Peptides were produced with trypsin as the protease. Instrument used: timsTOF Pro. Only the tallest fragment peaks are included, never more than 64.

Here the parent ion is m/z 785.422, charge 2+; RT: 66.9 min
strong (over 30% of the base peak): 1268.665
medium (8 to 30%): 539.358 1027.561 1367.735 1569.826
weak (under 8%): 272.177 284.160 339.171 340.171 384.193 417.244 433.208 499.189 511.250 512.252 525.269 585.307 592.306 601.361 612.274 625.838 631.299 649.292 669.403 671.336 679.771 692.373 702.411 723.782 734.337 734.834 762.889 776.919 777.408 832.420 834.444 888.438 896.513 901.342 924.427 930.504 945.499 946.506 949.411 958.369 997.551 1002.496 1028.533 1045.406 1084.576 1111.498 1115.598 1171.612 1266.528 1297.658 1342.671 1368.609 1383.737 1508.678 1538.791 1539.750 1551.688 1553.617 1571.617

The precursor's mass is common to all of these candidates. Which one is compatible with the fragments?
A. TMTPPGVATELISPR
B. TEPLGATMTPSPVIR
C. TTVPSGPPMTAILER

Choice C (TTVPSGPPMTAILER). b and y ion matches: 0 for A, 0 for B and 9 for C.

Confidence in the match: high
Annotated peaks:
  417.244 y3+
  601.361 y5+
  702.411 y6+
  930.504 y8+
  1027.561 y9+
  1084.576 y10+
  1171.612 y11+
  1268.665 y12+
  1367.735 y13+
  625.838 y12-H2O++
  284.160 b3-H2O+
  525.269 b6-H2O+
  1569.826 p+